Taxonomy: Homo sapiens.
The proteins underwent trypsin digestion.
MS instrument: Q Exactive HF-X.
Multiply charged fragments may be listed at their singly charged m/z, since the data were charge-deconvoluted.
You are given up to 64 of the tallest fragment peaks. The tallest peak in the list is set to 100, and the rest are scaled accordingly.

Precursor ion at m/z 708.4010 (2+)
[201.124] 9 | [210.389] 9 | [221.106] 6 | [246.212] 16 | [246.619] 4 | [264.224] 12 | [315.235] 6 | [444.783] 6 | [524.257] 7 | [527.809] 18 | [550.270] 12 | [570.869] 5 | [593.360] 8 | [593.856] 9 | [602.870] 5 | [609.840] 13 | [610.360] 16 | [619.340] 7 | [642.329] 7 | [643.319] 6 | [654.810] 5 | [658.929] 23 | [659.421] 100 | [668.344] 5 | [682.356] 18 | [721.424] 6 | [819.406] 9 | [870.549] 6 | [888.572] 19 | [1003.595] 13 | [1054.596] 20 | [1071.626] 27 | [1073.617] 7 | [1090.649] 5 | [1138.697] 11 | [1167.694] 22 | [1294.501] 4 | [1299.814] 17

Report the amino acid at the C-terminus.
That is lysine (K).

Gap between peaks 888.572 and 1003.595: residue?
The two peaks differ by 115.023; this matches aspartate (D), residue mass 115.027.

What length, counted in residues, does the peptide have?
Number of residues: 11.

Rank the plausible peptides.
  LK(+4.03)S(+79.97)DER(+6.02)PVHIK(+4.03) 0.99

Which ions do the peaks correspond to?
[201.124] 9 unknown | [210.389] 9 unknown | [221.106] 6 unknown | [246.212] 16 b2 | [246.619] 4 unknown | [264.224] 12 y2 | [315.235] 6 b3-98 | [444.783] 6 y7^2 | [524.257] 7 unknown | [527.809] 18 b9-98^2 | [550.270] 12 unknown | [570.869] 5 unknown | [593.360] 8 unknown | [593.856] 9 unknown | [602.870] 5 y10-98^2 | [609.840] 13 unknown | [610.360] 16 unknown | [619.340] 7 unknown | [642.329] 7 unknown | [643.319] 6 unknown | [654.810] 5 unknown | [658.929] 23 unknown | [659.421] 100 precursor-98^2 | [668.344] 5 unknown | [682.356] 18 unknown | [721.424] 6 b6-98 | [819.406] 9 b6 | [870.549] 6 y7-18 | [888.572] 19 y7 | [1003.595] 13 y8 | [1054.596] 20 b9-98 | [1071.626] 27 unknown | [1073.617] 7 unknown | [1090.649] 5 unknown | [1138.697] 11 unknown | [1167.694] 22 b10-98 | [1294.501] 4 unknown | [1299.814] 17 unknown

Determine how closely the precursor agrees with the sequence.
Taking 708.4013 as the calculated m/z, the error equals -0.4 ppm.

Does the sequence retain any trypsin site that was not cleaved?
No, none.

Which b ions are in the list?
b2 and b6.